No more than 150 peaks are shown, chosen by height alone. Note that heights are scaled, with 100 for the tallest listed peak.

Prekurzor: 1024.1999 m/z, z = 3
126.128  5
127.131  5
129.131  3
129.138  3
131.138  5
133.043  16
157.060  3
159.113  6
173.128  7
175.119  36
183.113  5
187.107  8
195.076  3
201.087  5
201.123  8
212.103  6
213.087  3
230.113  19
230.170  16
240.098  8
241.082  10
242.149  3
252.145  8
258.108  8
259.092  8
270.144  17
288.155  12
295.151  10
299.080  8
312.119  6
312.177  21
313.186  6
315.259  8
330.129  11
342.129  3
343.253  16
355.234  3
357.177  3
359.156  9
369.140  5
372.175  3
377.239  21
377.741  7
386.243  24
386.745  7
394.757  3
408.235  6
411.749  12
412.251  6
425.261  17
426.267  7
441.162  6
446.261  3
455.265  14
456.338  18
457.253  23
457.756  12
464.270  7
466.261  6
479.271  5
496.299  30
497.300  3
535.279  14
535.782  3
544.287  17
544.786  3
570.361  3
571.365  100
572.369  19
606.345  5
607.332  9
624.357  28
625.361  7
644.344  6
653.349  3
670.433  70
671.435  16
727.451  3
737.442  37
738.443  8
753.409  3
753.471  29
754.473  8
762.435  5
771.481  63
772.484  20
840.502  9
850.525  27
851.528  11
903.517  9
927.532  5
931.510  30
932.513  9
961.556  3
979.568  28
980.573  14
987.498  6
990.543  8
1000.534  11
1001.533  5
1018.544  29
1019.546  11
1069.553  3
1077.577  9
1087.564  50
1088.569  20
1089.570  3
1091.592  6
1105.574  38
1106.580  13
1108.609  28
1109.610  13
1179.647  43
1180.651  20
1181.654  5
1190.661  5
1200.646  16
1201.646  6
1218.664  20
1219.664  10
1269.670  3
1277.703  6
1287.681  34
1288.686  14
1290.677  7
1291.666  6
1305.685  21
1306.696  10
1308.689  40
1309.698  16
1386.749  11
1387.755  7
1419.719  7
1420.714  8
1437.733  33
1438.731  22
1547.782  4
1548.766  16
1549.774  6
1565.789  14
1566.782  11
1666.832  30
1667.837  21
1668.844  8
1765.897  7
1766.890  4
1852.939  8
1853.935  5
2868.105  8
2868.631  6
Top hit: [TMT6plex]-LLDVTC[Carbamidomethyl]SSLSVTQEEAEELLQALHR
Confidence in the match: almost certain
Modified residues: a TMT 6/10/11-plex tag on the N-terminus and carbamidomethylation on C6; Elemental formula: C128[13C]4H221N34[15N]O46S; Theoretical neutral mass: 3069.5855 Da; Bond coverage: 24 of 24; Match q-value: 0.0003; Precursor neutral mass: 3069.578 Da; Order taken from the database: none
Peak assignments: 571.365 is b3, 670.433 is b4, 771.481 is b5, 1087.564 is b8-H2O, 1179.647 is y10, 1308.689 is y11, 1105.574 is b8, 737.442 is y6, 175.119 is y1, 1287.681 is b10-H2O, 1437.733 is y12, 931.510 is b6, 1666.832 is y14, 496.299 is y4, 1018.544 is b7, 753.471 is b5-H2O, 624.357 is y5, 979.568 is y8, 1108.609 is y9, 850.525 is y7, 1438.731 is y12 M+1, 1667.837 is y14 M+1, 1305.685 is b10, 312.177 is y2, 1218.664 is b9, 1088.569 is b8-H2O M+1, 1180.651 is y10 M+1, 772.484 is b5 M+1, 230.113 is internal TQ, 572.369 is b3 M+1, 456.338 is b2, 270.144 is internal SSL-H2O, 425.261 is y3, 1309.698 is y11 M+1, 343.253 is b1, 1200.646 is b9-H2O, 230.170 is intact tag, 671.435 is b4 M+1, 133.043 is Imm-C(cam), 1548.766 is y13-NH3, 1288.686 is b10-H2O M+1, 1565.789 is y13, 980.573 is y8 M+1, 1106.580 is b8 M+1, 1109.610 is y9 M+1, 288.155 is internal SSL, 330.129 is internal EEA, 1386.749 is b11-H2O, 1566.782 is y13 M+1, 851.528 is y7 M+1, 1000.534 is b7-H2O, 1019.546 is b7 M+1, 1219.664 is b9 M+1, 241.082 is internal EE-H2O, 1306.696 is b10 M+1, 295.151 is y2-NH3, 607.332 is y5-NH3, 932.513 is b6 M+1, 359.156 is internal TQE, 903.517 is a6, 1077.577 is a8, 259.092 is internal EE, 1420.714 is y12-NH3, 258.108 is internal QE, 990.543 is a7, 315.259 is a1, 754.473 is b5-H2O M+1, 187.107 is internal SV, 1668.844 is y14 M+2, 201.123 is internal VT, 738.443 is y6 M+1, 1852.939 is y16, 240.098 is internal QE-H2O, 625.361 is y5 M+1, 1765.897 is y15, 173.128 is internal VT-CO, 1387.755 is b11-H2O M+1, 1419.719 is y12-H2O, 426.267 is y3 M+1, 1290.677 is y11-H2O, 408.235 is y3-NH3, 1201.646 is b9-H2O M+1, 1277.703 is a10, 1091.592 is y9-NH3, 159.113 is internal SV-CO, 1549.774 is y13-NH3 M+1, 312.119 is internal EEA-H2O, 212.103 is internal TQ-H2O, 313.186 is internal LQA, 131.138 is tag reporter, 127.131 is tag reporter, 1190.661 is a9, 1001.533 is b7-H2O M+1, 183.113 is internal VT-H2O, 479.271 is y4-NH3, 126.128 is tag reporter, 1181.654 is y10 M+2, 201.087 is internal EA, 1853.935 is y16 M+1, 1766.890 is y15 M+1, 1547.782 is y13-H2O, 129.131 is tag reporter, 242.149 is internal LQ, 372.175 is internal EEL, 1089.570 is b8-H2O M+2, 355.234 is internal LLQ, 129.138 is tag reporter, 497.300 is y4 M+1, 961.556 is y8-H2O

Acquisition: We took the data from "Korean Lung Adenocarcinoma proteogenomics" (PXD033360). Organism: Homo sapiens. Sample details: material: lung tissue; clinical group: never-smoker lung adenocarcinoma without EGFR or ALK alteration; extract: tryptic peptides, high-pH reversed-phase fraction, global proteome; fraction: 18. The protease here was trypsin. Tandem mass spectra were obtained on Q Exactive by means of HCD fragmentation.